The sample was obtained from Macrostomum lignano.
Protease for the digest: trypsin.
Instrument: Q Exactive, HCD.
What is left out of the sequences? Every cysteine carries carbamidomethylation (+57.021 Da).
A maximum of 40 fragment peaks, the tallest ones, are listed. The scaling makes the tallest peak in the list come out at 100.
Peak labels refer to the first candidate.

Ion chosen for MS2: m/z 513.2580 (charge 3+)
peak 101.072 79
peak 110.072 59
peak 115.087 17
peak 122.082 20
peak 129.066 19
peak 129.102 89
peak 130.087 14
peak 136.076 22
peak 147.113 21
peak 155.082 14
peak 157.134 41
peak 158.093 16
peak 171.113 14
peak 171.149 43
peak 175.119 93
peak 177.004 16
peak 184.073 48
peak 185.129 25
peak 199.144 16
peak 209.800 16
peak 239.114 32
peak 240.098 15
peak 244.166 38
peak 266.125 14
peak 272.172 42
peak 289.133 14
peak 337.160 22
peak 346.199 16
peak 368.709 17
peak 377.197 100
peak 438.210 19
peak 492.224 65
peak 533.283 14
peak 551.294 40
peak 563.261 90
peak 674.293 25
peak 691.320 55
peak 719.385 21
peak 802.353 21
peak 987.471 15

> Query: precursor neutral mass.
Evaluating 3 × (m/z − 1.00728) gives 1536.752 Da.

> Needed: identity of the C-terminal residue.
That is arginine (R).

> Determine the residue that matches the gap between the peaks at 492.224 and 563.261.
The gap is 71.037, which matches alanine (A), residue mass 71.037.

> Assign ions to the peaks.
175.12 = y1 +R | 377.20 = y3 +AM | 492.22 = y4 +D | 563.26 = y5 +A | 691.32 = y6 +Q | 987.47 = y9 +PAQ | 185.13 = b2 +LA | 551.29 = b5 +QHT | 719.39 = b7 +PA | 158.09 = y1-NH3 | 289.13 = y2-NH3 | 674.29 = y6-NH3 | 337.16 = y6-H2O²⁺ | 802.35 = y7-NH3 | 533.28 = b5-H2O | 157.13 = a2 | 239.11 = int. HT | 266.13 = int. QH | 438.21 = int. AQHT | 101.07 = Imm-Q | 110.07 = Imm-H

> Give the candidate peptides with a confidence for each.
LAQHTPAQQADAMR - 99%

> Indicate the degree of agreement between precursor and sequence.
From the calculated m/z, 513.2562, an error of +3.5 ppm follows.